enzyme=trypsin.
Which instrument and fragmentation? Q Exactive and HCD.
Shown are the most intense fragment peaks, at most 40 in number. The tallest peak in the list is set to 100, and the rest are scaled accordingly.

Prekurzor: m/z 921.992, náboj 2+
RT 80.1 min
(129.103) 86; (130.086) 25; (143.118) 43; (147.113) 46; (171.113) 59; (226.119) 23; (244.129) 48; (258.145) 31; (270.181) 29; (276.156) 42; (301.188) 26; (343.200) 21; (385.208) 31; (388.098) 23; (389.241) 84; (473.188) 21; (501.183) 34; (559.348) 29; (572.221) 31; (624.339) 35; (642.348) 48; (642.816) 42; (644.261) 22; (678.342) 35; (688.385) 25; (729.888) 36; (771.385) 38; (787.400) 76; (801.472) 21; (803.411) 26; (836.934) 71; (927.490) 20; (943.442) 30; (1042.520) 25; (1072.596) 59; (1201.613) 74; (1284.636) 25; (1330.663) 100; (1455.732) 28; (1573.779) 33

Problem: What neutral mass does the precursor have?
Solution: In daltons, 1841.969, from (m/z − 1.00728) × 2.

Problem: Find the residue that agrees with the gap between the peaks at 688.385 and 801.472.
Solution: Gap: 113.087 | Match: leucine or isoleucine (L/I) | Residue mass: 113.084

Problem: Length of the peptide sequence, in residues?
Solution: It has 17 residues.

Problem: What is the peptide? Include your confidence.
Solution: {"GIVDKEEGDVLEAVLEK": "99%"}

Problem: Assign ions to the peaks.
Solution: 1330.663 (y12); 129.103 (y1-18); 389.241 (y3); 787.400 (y14(2+)); 1201.613 (y11); 836.934 (y15(2+)); 171.113 (b2); 1072.596 (y10); 244.129 (int DK); 642.348 (b6); 147.113 (y1); 143.118 (a2); 276.156 (y2); 642.816 (b12(2+)); 771.385 (b7); 729.888 (y13(2+)); 678.342 (b13(2+)); 624.339 (b6-18); 1573.779 (y14); 385.208 (b4); 258.145 (y2-18); 943.442 (b9); 270.181 (b3); 559.348 (y5); 688.385 (y6); 1284.636 (b12); 130.086 (y1-17); 1042.520 (b10); 801.472 (y7); 343.200 (int VDK)

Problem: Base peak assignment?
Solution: The ion at m/z 1330.663 is y12, corresponding to the last 12 residues (EEGDVLEAVLEK), charge 1+.

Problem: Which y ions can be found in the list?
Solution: y1, y2, y3, y5, y6, y7, y10, y11, y12, y13, y14 and y15.

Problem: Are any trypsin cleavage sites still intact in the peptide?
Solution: missed=1; after K5.